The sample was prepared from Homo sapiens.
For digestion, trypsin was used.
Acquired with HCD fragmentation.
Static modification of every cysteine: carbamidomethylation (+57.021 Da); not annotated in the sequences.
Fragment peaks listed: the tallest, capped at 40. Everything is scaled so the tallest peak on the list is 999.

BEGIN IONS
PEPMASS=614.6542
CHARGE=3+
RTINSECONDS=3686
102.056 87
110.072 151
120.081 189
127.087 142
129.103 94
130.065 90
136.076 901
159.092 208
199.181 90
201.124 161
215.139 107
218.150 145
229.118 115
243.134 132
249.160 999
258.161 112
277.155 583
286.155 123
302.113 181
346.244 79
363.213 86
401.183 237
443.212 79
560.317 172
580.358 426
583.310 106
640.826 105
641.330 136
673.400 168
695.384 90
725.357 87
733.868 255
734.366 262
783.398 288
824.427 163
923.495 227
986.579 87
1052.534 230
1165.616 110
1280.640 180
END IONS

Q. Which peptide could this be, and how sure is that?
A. LYVWDLEVEDPHKAK 0.99

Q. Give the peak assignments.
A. 102.056 [immonium E], 110.072 [immonium H], 129.103 [y1-H2O], 136.076 [immonium Y], 159.092 [immonium W], 201.124 [y2-NH3], 215.139 [LE-CO internal], 218.150 [y2], 229.118 [DL internal], 243.134 [LE internal], 249.160 [a2], 258.161 [VW-CO internal], 277.155 [b2], 286.155 [VW internal], 302.113 [WD internal], 346.244 [y3], 363.213 [PHK internal], 401.183 [VWD internal], 580.358 [y5], 583.310 [y10^2], 640.826 [y11^2], 641.330 [y11^2 M+1], 695.384 [y6], 725.357 [y12-NH3^2], 733.868 [y12^2], 734.366 [y12^2 M+1], 783.398 [y13^2], 824.427 [y7], 923.495 [y8], 1052.534 [y9], 1165.616 [y10], 1280.640 [y11]

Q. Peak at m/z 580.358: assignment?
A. What appears at m/z 580.358 is y5, namely the last 5 residues (PHKAK), charge 1+.

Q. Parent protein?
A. Polycomb protein EED (EED, O75530), residues 386 to 400.

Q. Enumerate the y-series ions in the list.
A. y2, y3, y5, y6, y7, y8, y9, y10, y11, y12 and y13.